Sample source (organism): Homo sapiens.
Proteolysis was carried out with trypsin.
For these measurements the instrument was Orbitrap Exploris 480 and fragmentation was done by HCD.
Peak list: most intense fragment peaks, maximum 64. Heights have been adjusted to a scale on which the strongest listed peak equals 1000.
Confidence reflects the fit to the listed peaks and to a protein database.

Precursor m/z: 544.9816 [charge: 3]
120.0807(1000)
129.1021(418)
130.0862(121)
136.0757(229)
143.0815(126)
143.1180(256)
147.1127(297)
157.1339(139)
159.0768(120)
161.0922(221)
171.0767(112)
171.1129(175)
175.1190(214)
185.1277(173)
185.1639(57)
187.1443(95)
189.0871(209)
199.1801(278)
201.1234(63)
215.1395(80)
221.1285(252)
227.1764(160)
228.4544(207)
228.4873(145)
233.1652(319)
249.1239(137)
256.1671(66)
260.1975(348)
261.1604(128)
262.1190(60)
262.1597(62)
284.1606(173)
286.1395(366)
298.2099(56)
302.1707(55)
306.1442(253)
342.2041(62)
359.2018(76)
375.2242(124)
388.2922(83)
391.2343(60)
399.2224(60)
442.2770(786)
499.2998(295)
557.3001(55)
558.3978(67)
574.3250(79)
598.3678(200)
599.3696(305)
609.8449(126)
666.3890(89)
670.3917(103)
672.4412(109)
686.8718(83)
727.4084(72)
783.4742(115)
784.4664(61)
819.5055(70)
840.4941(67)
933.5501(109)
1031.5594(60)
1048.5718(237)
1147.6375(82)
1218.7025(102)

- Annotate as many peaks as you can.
  120.08 (imm. F) | 129.10 (y1-H2O) | 130.09 (y1-NH3) | 147.11 (y1) | 161.09 (a2) | 171.08 (b2-H2O) | 189.09 (b2) | 260.20 (y2) | 284.16 (b3-H2O) | 286.14 (AVD internal) | 298.21 (ILA internal) | 302.17 (b3) | 388.29 (y3) | 399.22 (LAVD internal) | 558.40 (y5) | 574.33 (y10++) | 609.84 (y11++) | 666.39 (y12++) | 672.44 (y6) | 819.51 (y7) | 933.55 (y8) | 1031.56 (y9-NH3) | 1048.57 (y9) | 1147.64 (y10)

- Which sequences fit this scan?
  STILAVDNFNGIKIK
Est. probability: 99%
Close rivals: none

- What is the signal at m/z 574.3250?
  The signal at m/z 574.3250 is annotated y10++: the last 10 residues (VDNFNGIKIK), charge 2+.

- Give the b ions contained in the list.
  b2 and b3.

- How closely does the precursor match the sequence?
  With a calculated m/z of 544.9822, the error comes to -1.0 ppm.